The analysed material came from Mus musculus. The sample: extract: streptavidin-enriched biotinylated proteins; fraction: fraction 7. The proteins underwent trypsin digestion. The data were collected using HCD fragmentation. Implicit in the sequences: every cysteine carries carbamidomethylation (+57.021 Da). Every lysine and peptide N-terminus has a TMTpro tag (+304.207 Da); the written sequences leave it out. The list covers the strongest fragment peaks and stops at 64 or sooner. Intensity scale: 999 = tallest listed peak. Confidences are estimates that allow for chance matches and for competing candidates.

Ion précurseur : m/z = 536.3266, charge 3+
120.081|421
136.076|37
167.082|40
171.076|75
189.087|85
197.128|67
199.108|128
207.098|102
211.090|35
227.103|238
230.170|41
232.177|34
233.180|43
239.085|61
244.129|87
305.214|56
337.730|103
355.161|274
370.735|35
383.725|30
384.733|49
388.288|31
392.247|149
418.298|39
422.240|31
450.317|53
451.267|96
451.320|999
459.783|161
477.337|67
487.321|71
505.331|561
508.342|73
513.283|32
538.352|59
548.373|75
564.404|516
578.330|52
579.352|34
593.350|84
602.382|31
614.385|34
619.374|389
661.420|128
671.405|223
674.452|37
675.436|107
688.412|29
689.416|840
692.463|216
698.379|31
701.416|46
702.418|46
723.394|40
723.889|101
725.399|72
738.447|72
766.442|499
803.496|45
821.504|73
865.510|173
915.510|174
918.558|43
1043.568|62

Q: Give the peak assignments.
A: internal-PE-CO at 199.11, internal-PE at 227.10, intact tag at 305.21, internal-PEQ at 355.16, b1 at 392.25, y5-NH3^2 at 451.27, y1 at 451.32, y5^2 at 459.78, a2 at 477.34, b2-H2O at 487.32, b2 at 505.33, y2 at 564.40, b3 at 602.38, a4 at 661.42, b4-H2O at 671.41, y3-H2O at 674.45, y3-NH3 at 675.44, b4 at 689.42, y3 at 692.46, y4-H2O at 803.50, y4 at 821.50, b6 at 915.51, y5 at 918.56, b7 at 1043.57

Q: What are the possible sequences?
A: SLPSPEQLK (confidence 99%)